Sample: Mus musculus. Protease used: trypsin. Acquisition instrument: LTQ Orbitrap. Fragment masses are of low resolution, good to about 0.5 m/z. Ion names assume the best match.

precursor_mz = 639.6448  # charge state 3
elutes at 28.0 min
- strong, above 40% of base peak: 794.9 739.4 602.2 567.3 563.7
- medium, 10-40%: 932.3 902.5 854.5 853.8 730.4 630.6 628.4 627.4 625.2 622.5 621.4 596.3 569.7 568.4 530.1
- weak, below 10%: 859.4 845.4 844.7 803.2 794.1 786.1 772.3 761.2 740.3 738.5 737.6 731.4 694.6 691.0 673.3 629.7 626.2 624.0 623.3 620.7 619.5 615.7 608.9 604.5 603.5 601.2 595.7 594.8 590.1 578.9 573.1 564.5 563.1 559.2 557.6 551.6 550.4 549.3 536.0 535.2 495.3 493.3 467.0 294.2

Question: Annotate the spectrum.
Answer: 559.2 = y4+, 673.3 = y5+ +N, 772.3 = y6+ +V, 932.3 = y7+ +C(cam), 535.2 = y8++ +H, 578.9 = y9++ +S, 691.0 = y11++ +SH, 739.4 = y12++ +P, 853.8 = y14++ +TQ, 902.5 = y15++ +P, 602.2 = y15+++, 573.1 = b10++, 730.4 = y12-H2O++, 294.2 = b3-H2O+, 569.7 = y14+++ or y9-H2O++

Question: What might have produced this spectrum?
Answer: LPTQPSHSHC(cam)VNNTYR(+6) (0.99)

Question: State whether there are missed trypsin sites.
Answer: Count: 0.